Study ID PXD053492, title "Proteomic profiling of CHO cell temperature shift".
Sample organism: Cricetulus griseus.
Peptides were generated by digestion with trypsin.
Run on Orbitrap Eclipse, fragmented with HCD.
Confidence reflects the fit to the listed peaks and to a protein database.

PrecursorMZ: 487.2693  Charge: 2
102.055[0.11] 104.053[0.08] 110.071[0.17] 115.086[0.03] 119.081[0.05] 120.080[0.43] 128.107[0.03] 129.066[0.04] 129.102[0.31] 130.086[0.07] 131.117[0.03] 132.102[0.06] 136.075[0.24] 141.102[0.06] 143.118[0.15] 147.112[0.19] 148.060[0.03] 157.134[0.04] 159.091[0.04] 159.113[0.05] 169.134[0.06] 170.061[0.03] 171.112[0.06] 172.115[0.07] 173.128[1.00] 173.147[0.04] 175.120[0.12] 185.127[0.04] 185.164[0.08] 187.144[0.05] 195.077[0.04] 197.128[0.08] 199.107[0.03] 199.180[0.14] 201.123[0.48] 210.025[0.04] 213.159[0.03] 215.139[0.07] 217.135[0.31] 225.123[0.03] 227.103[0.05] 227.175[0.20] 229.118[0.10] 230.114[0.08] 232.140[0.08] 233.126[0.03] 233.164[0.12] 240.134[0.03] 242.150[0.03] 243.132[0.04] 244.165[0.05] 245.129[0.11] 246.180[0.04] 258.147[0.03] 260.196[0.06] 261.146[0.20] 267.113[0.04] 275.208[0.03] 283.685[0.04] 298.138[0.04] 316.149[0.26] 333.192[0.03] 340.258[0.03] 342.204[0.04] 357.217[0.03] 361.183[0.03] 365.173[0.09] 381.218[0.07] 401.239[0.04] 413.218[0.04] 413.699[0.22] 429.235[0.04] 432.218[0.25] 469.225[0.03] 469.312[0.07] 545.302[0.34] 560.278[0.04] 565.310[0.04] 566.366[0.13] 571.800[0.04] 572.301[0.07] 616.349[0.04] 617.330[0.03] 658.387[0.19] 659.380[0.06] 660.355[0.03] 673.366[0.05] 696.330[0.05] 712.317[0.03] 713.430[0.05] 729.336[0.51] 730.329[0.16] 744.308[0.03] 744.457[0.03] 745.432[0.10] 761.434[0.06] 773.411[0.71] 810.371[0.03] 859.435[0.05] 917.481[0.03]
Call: SIDILAEGR
Confidence in the match: 0.99
Calculated mass: 972.5240 Da; Mass error: +0.0 ppm; Bond coverage: 7 of 8; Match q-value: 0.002; Measured neutral mass: 972.524 Da; Order not fixed by the main ion series: S1-I2
Peak assignments:
- 175.120: y1 +R
- 232.140: y2 +G
- 361.183: y3 +E
- 432.218: y4 +A
- 545.302: y5 +L
- 658.387: y6 +I
- 773.411: y7 +D
- 201.123: b2 +SI
- 316.149: b3 +D
- 429.235: b4 +I
- 298.138: b3-H2O
- 173.128: a2
- 401.239: a4
- 342.204: int(IDI)
- 102.055: Imm-E